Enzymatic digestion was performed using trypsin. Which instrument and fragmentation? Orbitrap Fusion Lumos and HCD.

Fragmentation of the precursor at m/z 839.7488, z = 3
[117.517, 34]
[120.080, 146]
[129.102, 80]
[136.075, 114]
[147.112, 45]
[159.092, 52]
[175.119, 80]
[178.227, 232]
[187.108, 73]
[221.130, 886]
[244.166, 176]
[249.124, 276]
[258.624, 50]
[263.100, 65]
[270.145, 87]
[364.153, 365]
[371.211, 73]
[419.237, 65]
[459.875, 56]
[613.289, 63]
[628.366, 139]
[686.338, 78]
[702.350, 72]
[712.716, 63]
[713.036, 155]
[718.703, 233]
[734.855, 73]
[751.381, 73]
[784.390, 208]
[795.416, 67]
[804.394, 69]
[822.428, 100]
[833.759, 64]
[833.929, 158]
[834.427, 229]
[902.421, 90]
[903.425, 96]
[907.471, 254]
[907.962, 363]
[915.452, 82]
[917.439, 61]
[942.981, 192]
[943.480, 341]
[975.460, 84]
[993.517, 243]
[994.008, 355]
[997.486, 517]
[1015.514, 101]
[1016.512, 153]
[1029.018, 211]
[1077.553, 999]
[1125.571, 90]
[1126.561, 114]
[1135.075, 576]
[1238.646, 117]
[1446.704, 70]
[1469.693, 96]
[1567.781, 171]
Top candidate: TFDPATAFVVDDLKPNTEYAFR
Confidence in the match: confident
Elemental formula: C116H169N27O36; Theoretical neutral mass: 2516.2224 Da; Mass error: +0.9 ppm; Explained intensity: 70%; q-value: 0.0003; Neutral mass: 2516.225 Da
Peak labels: 175.119 [y1] | 997.486 [y8] | 1125.571 [y9] | 1238.646 [y10] | 734.855 [y12^2] | 1567.781 [y13] | 784.390 [y13^2] | 833.929 [y14^2] | 907.471 [y15^2] | 942.981 [y16^2] | 993.517 [y17^2] | 1029.018 [y18^2] | 1077.553 [y19^2] | 718.703 [y19^3] | 1135.075 [y20^2] | 249.124 [b2] | 364.153 [b3] | 1126.561 [y20-NH3^2] | 907.962 [b17-H2O^2] | 221.130 [a2] | 833.759 [precursor-H2O^3] | 270.145 [internal PAT] | 120.080 [imm(F)] | 136.075 [imm(Y)] | 834.427 [y14^2+i] | 943.480 [y16^2+i]